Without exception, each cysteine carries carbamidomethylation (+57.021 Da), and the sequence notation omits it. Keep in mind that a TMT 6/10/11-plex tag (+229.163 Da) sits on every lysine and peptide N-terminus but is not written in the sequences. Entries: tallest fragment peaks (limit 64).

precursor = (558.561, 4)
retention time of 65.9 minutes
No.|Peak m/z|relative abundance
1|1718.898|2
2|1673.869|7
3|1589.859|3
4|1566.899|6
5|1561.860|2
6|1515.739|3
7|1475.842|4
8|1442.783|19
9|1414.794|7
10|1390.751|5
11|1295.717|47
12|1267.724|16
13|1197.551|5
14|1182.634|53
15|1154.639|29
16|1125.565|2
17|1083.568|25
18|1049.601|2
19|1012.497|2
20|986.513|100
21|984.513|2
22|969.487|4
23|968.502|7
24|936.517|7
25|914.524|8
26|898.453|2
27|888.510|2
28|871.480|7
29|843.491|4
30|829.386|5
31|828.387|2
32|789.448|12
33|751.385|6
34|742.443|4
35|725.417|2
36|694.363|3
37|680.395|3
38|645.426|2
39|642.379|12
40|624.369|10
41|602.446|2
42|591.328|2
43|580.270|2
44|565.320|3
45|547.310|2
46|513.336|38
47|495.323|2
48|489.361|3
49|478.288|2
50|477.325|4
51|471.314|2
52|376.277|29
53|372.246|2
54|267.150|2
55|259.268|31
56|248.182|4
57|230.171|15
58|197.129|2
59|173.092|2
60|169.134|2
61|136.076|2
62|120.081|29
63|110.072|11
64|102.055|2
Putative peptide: AAVRDEDPVLFFEHK, probability 99%
Modified residues: only the fixed ones
Monoisotopic mass: 2230.2152 Da
Explained intensity: 80%
Backbone bonds with an ion: 12 of 14
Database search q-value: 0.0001
From protein: 2-oxoisovalerate dehydrogenase subunit beta (bfmBAB, P37941)
Location: 160-174
Stretches of unproven order: A1-A2, R4-D5
Peaks accounted for:
- 376.277: y_1
- 513.336: y_2
- 642.379: y_3
- 789.448: y_4
- 936.517: y_5
- 1049.601: y_6
- 372.246: b_2
- 471.314: b_3
- 742.443: b_5
- 871.480: b_6
- 986.513: b_7
- 1083.568: b_8
- 1182.634: b_9
- 1295.717: b_10
- 1442.783: b_11
- 1589.859: b_12
- 1718.898: b_13
- 495.323: y_2-H2O
- 624.369: y_3-H2O
- 725.417: b_5-NH3
- 968.502: b_7-H2O
- 969.487: b_7-NH3
- 843.491: a_6
- 1154.639: a_9
- 1267.724: a_10
- 1414.794: a_11
- 1561.860: a_12
- 169.134: internal-PV-CO
- 197.129: internal-PV
- 102.055: imm E
- 110.072: imm H
- 120.081: imm F
- 230.171: cleaved tag

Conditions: Organism: Bacillus subtilis PY79. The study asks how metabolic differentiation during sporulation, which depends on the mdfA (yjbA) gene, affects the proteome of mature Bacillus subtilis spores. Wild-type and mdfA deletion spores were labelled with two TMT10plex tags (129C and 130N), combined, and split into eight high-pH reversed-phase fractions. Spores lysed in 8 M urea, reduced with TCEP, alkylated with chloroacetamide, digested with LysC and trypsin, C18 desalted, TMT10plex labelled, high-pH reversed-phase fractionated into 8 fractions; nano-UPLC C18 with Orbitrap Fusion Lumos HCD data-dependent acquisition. Experimental condition: strain: PY79; material: mature spores; extract: high pH reversed-phase peptide fraction; fraction: 4. enzyme=trypsin.